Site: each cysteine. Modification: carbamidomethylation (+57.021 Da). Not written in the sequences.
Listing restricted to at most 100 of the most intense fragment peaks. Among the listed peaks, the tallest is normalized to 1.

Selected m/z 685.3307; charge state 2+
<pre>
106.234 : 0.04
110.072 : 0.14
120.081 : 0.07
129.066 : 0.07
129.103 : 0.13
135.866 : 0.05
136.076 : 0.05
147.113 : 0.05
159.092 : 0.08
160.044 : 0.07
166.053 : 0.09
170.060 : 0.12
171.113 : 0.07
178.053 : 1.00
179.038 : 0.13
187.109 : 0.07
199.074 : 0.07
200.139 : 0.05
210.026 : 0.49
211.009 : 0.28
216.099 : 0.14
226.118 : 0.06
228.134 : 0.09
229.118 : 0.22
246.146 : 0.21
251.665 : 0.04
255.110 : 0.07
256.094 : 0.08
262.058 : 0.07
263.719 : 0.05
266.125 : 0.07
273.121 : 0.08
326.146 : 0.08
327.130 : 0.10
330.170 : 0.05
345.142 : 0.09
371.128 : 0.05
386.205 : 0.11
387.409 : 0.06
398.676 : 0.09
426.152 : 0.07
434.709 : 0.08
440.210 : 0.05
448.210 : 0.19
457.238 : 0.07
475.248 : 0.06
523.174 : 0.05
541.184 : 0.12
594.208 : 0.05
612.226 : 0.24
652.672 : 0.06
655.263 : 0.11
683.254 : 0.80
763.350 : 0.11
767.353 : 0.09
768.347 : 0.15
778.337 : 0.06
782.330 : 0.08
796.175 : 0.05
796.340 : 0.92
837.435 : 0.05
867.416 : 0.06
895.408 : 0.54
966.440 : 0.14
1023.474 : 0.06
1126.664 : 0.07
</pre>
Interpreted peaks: 246.146 y_2 +NL, 475.248 y_5 +AGT, 129.066 b_2 +AG, 266.125 b_3 +H, 426.152 b_4 +C, 541.184 b_5 +D, 612.226 b_6 +A, 683.254 b_7 +A, 796.340 b_8 +I, 398.676 b_8²⁺, 895.408 b_9 +V, 448.210 b_9²⁺, 966.440 b_10 +A, 1023.474 b_11 +G, 228.134 y_2-H2O, 229.118 y_2-NH3, 330.170 y_3-NH3, 386.205 y_4-H2O, 457.238 y_5-H2O, 523.174 b_5-H2O, 594.208 b_6-H2O, 778.337 b_8-H2O, 655.263 a_7, 768.347 a_8, 867.416 a_9, 171.113 VA internal, 216.099 TN internal, 255.110 GTN-H2O internal, 273.121 GTN internal, 110.072 imm(H)
Potential peptides:
- AGHCDAAIVAGTNL | almost certain, 99%
Modifications: only the fixed ones
Mass error: +0.9 ppm
Matched intensity: 55%
Measured neutral mass: 1368.647 Da
Peptide ends: one end was not made by the enzyme
Stretches of unproven order: A1-G2, N13-L14

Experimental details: Enzymatic digestion was performed using trypsin. The instrument was Q Exactive, and the fragmentation method was HCD.